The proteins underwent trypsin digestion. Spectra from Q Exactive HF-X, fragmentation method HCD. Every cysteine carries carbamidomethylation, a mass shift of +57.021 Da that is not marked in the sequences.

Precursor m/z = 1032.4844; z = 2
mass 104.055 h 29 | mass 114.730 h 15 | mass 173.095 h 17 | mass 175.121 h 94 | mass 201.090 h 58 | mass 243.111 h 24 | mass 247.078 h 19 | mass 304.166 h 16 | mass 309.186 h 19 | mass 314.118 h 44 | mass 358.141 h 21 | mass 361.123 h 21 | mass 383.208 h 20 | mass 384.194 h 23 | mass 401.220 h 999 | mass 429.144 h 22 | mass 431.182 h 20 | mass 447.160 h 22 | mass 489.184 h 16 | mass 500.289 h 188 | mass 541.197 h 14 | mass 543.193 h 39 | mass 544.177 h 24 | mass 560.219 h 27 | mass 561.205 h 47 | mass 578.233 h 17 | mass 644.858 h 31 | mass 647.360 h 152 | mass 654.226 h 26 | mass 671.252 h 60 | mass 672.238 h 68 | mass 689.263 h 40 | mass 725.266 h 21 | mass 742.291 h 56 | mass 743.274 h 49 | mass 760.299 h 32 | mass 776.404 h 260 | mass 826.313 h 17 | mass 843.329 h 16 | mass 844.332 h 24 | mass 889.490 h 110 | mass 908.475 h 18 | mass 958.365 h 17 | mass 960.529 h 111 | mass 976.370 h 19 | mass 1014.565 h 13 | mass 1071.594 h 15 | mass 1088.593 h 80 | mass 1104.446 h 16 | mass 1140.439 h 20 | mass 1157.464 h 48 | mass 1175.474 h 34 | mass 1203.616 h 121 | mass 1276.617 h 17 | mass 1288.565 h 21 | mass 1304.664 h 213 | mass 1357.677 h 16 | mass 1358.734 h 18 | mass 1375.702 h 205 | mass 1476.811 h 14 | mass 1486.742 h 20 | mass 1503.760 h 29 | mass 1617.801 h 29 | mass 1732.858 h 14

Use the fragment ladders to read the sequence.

The precursor m/z of 1032.4844 at charge 2+ translates to a neutral mass of 2062.954 Da.

y series | from C-terminus | start H2O + H+ (19.018):
y1 175.121: +156.103 = R
y2 304.166: +129.045 = E
y3 401.220: +97.054 = P
y4 500.289: +99.069 = V
y5 647.360: +147.071 = F
y6 776.404: +129.044 = E
y7 889.490: +113.086 = L/I
y8 960.529: +71.039 = A
y9 1088.593: +128.064 = Q
y10 1203.616: +115.023 = D
y11 1304.664: +101.048 = T
y12 1375.702: +71.038 = A
y13 1503.760: +128.058 = Q
y14 1617.801: +114.041 = N
Delta (MH+ - last y): 446.16 = an unread stretch

b ladder (N-terminus first), start = proton (1.007):
b2 201.090: +200.083 = a gap consistent with A + E
b4 447.160: +246.070 = a gap consistent with D + M
b5 561.205: +114.045 = N
b6 689.263: +128.058 = Q
b7 760.299: +71.036 = A
b? 1104.446: +344.147 = an unread stretch
b? 1175.474: +71.028 = A
b? 1288.565: +113.091 = L/I

Sequence with mass gaps: [200.083][246.070]NQATDQALEFVPER. L stands for leucine or isoleucine, which have the same mass.

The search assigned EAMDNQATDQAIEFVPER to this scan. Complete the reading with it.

200.083 = EA (calculated 200.080)
246.070 = MD (calculated 246.067)
The whole peptide comes to 2062.927 Da, against 2062.954 measured.

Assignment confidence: 0.99
Identified fragments: 175.121 y1 +R; 304.166 y2 +E; 401.220 y3 +P; 500.289 y4 +V; 647.360 y5 +F; 776.404 y6 +E; 889.490 y7 +I; 960.529 y8 +A; 1088.593 y9 +Q; 1203.616 y10 +D; 1304.664 y11 +T; 1375.702 y12 +A; 1503.760 y13 +Q; 1617.801 y14 +N; 201.090 b2 +EA; 447.160 b4 +MD; 561.205 b5 +N; 689.263 b6 +Q; 760.299 b7 +A; 1104.446 b10 +TDQ; 1175.474 b11 +A; 1288.565 b12 +I; 383.208 y3-H2O; 384.194 y3-NH3; 1486.742 y13-NH3; 314.118 b3-H2O; 543.193 b5-H2O; 544.177 b5-NH3; 671.252 b6-H2O; 672.238 b6-NH3; 742.291 b7-H2O; 743.274 b7-NH3; 844.332 b8-NH3; 958.365 b9-H2O; 1157.464 b11-H2O; 173.095 a2; 243.111 internal-NQ; 247.078 internal-MD; 358.141 internal-DNQ; 361.123 internal-MDN; 489.184 internal-MDNQ; 104.055 imm M